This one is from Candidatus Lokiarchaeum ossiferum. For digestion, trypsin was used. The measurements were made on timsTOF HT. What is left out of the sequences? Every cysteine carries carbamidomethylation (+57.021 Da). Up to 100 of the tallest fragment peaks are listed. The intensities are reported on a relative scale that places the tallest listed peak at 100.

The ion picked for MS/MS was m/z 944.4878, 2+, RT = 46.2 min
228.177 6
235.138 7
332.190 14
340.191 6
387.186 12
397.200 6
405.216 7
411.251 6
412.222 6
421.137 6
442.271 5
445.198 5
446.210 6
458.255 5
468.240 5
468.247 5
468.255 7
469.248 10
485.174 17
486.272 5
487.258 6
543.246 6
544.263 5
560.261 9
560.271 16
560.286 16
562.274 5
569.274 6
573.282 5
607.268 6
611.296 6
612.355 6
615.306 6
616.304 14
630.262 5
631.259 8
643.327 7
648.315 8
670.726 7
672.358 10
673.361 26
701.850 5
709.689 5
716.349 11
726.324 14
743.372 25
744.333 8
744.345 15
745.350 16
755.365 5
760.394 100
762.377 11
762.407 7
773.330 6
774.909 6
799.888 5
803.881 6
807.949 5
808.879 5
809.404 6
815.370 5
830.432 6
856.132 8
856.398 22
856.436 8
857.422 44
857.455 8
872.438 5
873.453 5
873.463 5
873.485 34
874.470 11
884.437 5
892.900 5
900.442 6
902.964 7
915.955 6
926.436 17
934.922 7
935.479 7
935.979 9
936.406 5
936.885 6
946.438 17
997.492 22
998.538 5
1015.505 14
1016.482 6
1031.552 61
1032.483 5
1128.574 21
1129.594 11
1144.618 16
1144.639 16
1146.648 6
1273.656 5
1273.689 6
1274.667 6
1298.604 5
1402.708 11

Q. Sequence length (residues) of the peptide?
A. Peptide length = 18 residues.

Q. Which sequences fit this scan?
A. IADSVEELSAISINNNAK
Posterior probability: 99%

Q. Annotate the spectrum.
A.
332.190,y(3)+
560.286,y(5)+
673.361,y(6)+
760.394,y(7)+
873.485,y(8)+
1031.552,y(10)+
1144.639,y(11)+
1273.689,y(12)+
1402.708,y(13)+
701.850,y(13)++
387.186,b(4)+
615.306,b(6)+
744.345,b(7)+
857.422,b(8)+
1015.505,b(10)+
1128.574,b(11)+
543.246,y(5)-NH3+
743.372,y(7)-NH3+
856.436,y(8)-NH3+
468.247,b(5)-H2O+
726.324,b(7)-H2O+
926.436,b(9)-H2O+
997.492,b(10)-H2O+
716.349,a(7)+
935.479,prec-H2O++
935.979,prec-NH3++

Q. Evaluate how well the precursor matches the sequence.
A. Calculated m/z 944.4865 implies an error of +1.3 ppm.

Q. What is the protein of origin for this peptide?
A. Uncharacterized protein (NEF87_004486, A0ABY6HXW5), residues 2131 to 2148.